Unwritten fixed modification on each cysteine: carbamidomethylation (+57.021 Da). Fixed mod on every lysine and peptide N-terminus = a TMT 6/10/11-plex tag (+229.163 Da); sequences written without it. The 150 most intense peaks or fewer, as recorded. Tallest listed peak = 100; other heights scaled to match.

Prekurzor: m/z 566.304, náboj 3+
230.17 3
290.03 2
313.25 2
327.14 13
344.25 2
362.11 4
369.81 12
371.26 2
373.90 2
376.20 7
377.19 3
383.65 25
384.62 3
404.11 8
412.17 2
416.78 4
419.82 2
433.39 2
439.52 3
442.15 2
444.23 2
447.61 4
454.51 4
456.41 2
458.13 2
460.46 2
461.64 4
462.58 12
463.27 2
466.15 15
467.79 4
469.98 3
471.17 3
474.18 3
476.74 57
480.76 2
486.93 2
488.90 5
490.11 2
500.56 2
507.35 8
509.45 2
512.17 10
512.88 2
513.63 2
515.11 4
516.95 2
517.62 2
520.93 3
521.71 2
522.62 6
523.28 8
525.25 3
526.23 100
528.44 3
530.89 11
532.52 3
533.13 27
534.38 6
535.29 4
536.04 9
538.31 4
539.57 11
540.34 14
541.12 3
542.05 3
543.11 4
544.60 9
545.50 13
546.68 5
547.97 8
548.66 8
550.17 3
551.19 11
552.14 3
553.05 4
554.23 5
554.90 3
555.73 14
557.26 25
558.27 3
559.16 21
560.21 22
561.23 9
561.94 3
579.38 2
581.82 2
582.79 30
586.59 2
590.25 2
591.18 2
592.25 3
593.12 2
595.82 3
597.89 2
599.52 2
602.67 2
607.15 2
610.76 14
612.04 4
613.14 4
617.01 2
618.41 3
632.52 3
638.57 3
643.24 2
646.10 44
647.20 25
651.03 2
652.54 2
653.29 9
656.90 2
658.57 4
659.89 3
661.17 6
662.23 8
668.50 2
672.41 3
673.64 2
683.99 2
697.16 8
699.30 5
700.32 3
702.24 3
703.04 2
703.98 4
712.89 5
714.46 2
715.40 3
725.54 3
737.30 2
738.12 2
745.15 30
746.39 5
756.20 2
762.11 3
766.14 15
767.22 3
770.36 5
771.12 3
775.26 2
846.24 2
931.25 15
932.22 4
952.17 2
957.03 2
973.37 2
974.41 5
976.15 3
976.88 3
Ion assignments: y3 404.11, y4 533.13, y5 646.10, y6 745.15, y7 931.25, y7++ 466.15, b4 653.29, b4++ 327.14, b5 766.14, b5++ 383.65, b6++ 476.74, b7++ 526.23, b8++ 582.79, parent-H2O+++ 560.21, b5 isotope 767.22, y7 isotope 932.22
Best candidate: HTGQIWVLENDR - very strong, 99%
Mods: only the fixed ones
Monoisotopic mass: 1695.8896 Da
Matched intensity: 41%
Bond coverage: 6 of 11
From protein: Protein kinase C-binding protein NELL2 (Nell2, Q61220)
Protein positions: 651-662
Observed mass: 1695.890 Da

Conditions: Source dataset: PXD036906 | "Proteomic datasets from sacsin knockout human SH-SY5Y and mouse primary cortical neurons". Species sampled: Mus musculus. Proteolysis: trypsin. Peptides were fragmented with CID. Low-resolution MS/MS; allow 0.5 m/z on fragment masses.